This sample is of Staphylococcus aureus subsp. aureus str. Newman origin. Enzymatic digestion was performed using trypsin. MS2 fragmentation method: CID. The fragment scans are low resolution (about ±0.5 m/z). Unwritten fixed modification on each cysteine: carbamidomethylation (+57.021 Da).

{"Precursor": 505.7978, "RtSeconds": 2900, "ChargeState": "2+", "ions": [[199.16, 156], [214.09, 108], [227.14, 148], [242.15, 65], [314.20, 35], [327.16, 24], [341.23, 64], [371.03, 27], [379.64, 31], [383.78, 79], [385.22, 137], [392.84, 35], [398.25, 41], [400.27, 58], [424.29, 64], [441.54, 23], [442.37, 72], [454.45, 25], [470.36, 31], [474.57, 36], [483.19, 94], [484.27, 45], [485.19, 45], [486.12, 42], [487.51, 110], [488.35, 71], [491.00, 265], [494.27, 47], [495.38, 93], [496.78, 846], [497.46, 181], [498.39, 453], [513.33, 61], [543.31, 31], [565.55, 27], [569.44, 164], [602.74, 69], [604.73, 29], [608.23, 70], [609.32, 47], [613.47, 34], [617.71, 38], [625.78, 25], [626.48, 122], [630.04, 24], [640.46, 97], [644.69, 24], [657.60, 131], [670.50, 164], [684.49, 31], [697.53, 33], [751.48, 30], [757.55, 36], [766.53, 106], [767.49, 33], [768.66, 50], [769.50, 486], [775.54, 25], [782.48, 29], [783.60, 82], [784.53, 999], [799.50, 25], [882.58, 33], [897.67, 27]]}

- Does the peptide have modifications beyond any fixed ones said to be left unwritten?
  Yes, specifically a heavy SILAC label on R9.

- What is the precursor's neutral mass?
  Computed: 1009.581 Da. Method: (m/z − 1.00728) × 2.

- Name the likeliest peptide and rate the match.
  #1 LINTAIAER[Label:13C(6)15N(4)] 99%

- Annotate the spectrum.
  314.20: y2; 385.22: y3; 498.39: y4; 569.44: y5; 670.50: y6; 784.53: y7; 392.84: y7²⁺; 897.67: y8; 227.14: b2; 341.23: b3; 442.37: b4; 513.33: b5; 626.48: b6; 697.53: b7; 766.53: y7-H2O; 424.29: b4-H2O; 495.38: b5-H2O; 199.16: a2; 496.78: p-H2O²⁺